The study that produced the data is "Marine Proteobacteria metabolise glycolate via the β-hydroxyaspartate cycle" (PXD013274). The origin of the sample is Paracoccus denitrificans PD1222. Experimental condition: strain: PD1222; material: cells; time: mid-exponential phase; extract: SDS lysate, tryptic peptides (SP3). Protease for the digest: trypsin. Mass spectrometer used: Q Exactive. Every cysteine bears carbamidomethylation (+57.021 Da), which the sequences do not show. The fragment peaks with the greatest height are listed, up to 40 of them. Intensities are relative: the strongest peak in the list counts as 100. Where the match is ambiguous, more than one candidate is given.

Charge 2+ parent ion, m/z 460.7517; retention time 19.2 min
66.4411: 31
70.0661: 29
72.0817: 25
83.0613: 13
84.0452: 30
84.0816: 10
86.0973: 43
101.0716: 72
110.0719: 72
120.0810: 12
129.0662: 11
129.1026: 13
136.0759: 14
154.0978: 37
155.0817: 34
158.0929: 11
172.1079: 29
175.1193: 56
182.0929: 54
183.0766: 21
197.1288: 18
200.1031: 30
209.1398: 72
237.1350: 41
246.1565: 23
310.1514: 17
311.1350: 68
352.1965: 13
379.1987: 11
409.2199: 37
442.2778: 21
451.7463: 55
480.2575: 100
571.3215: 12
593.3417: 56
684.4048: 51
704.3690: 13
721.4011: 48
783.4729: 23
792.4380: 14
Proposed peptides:
- QAQIAYAR | 99%
Mods: none; Theoretical neutral mass: 919.4876 Da; Error: +1.4 ppm; Protein: Bifunctional purine biosynthesis protein PurH (purH, A1B5K8); Residues: 176-183; Order not shown by the fragments: none
Peak labels: 84.0452: imm Q-NH3; 86.0973: imm L/I; 101.0716: a1; 136.0759: imm Y; 158.0929: y1-NH3; 172.1079: a2; 175.1193: y1; 182.0929: b2-H2O; 183.0766: b2-NH3; 200.1031: b2; 246.1565: y2; 310.1514: b3-H2O; 311.1350: b3-NH3; 409.2199: y3; 451.7463: precursor-H2O^2; 480.2575: y4; 593.3417: y5; 704.3690: y6-NH3; 721.4011: y6; 792.4380: y7
Probably mixed in: HVIEAPVR (2+), giving 237.1350: b2; 442.2778: y4; 571.3215: y5; 684.4048: y6; 783.4729: y7